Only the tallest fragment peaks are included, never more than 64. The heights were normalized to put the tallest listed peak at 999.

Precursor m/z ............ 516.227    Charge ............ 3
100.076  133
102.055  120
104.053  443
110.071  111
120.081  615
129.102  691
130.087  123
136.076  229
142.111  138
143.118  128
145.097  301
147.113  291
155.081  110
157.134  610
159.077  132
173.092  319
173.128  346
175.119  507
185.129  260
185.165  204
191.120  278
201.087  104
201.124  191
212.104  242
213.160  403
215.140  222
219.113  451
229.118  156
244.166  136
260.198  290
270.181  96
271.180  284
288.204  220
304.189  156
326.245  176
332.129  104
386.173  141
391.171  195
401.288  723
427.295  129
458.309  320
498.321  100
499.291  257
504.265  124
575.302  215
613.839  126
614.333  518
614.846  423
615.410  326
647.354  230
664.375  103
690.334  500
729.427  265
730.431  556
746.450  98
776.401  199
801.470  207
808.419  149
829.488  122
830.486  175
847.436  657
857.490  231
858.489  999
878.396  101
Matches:
* MM[Oxidation]KDFGMDAEDLK (prob. 65%)
* M[Oxidation]MKDFGMDAEDLK (prob. 15%)
* MMKDFGM[Oxidation]DAEDLK (prob. 15%)
The doubt is over which residue is modified.
Protein match: Nascent polypeptide-associated complex protein (nac, Q6M0I0)
Marked peaks, assuming the first:
100.076  133 ?
102.055  120 E immonium
104.053  443 M immonium
110.071  111 ?
120.081  615 F immonium
129.102  691 y1-H2O
130.087  123 y1-NH3
136.076  229 ?
142.111  138 ?
143.118  128 ?
145.097  301 ?
147.113  291 y1
155.081  110 ?
157.134  610 ?
159.077  132 ?
173.092  319 ?
173.128  346 ?
175.119  507 ?
185.129  260 ?
185.165  204 ?
191.120  278 ?
201.087  104 ?
201.124  191 ?
212.104  242 ?
213.160  403 ?
215.140  222 ?
219.113  451 ?
229.118  156 ?
244.166  136 ?
260.198  290 y2
270.181  96 ?
271.180  284 ?
288.204  220 ?
304.189  156 ?
326.245  176 ?
332.129  104 ?
386.173  141 ?
391.171  195 ?
401.288  723 ?
427.295  129 ?
458.309  320 ?
498.321  100 ?
499.291  257 ?
504.265  124 y4
575.302  215 y5
613.839  126 ?
614.333  518 ?
614.846  423 ?
615.410  326 ?
647.354  230 ?
664.375  103 ?
690.334  500 y6
729.427  265 ?
730.431  556 ?
746.450  98 ?
776.401  199 ?
801.470  207 ?
808.419  149 ?
829.488  122 ?
830.486  175 ?
847.436  657 ?
857.490  231 ?
858.489  999 ?
878.396  101 y8

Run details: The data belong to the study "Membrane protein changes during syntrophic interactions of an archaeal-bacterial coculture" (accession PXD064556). The study's record names Nitratidesulfovibrio vulgaris str. Hildenborough and Methanococcus maripaludis S2. Conditions of this sample: treatment: monoculture; material: whole cells; medium: CCMA medium, anaerobic, 37 °C; time: stationary phase. Proteins were cut into peptides with trypsin. MS instrument: Orbitrap Exploris 480 | fragmentation: HCD.